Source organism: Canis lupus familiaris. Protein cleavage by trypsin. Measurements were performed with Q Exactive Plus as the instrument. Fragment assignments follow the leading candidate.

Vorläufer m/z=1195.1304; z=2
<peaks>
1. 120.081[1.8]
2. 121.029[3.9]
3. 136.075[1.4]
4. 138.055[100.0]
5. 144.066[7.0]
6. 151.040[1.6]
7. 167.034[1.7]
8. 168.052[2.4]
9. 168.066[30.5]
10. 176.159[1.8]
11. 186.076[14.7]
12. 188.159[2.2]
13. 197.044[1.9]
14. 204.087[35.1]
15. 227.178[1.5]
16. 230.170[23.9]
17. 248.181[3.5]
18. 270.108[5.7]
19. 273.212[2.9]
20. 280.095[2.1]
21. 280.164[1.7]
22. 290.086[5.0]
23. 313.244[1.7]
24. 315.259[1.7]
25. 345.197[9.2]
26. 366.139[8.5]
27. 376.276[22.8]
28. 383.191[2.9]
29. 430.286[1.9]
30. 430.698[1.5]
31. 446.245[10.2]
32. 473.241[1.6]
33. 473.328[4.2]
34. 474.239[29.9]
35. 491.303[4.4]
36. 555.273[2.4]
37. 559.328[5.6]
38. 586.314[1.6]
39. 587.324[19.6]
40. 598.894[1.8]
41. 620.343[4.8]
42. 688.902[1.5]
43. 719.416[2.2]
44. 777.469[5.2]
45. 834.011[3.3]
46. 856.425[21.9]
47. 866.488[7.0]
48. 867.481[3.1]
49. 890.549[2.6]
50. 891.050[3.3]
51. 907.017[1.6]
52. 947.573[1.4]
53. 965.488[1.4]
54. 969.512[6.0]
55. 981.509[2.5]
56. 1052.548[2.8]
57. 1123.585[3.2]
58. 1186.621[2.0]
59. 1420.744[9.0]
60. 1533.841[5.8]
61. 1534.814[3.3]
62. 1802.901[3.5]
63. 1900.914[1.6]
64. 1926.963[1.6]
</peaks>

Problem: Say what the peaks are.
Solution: 376.276 y1 +K(tmt) | 491.303 y2 +D | 620.343 y3 +E | 719.416 y4 +V | 866.488 y5 +F | 981.509 y6 +D | 1052.548 y7 +A | 1123.585 y8 +A | 1420.744 y11 +PSL | 1533.841 y12 +L | 345.197 b1 +(tmt)-D | 474.239 b2 +E | 587.324 b3 +L | 856.425 b6 +PGD | 969.512 b7 +L | 446.245 a2 | 559.328 a3 | 1186.621 prec-NH3^2 | 270.108 int. PGD | 383.191 int. LPGD | 120.081 immonium F | 230.170 whole tag

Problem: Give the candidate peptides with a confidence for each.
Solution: (tmt)-DELPGDLPSLAADFVEDK(tmt) [99%]

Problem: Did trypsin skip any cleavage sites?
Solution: It has none.

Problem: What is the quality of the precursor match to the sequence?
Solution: Theoretical m/z = 1195.1306, thus error = -0.2 ppm.

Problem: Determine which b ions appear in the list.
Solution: b1, b2, b3, b6 and b7.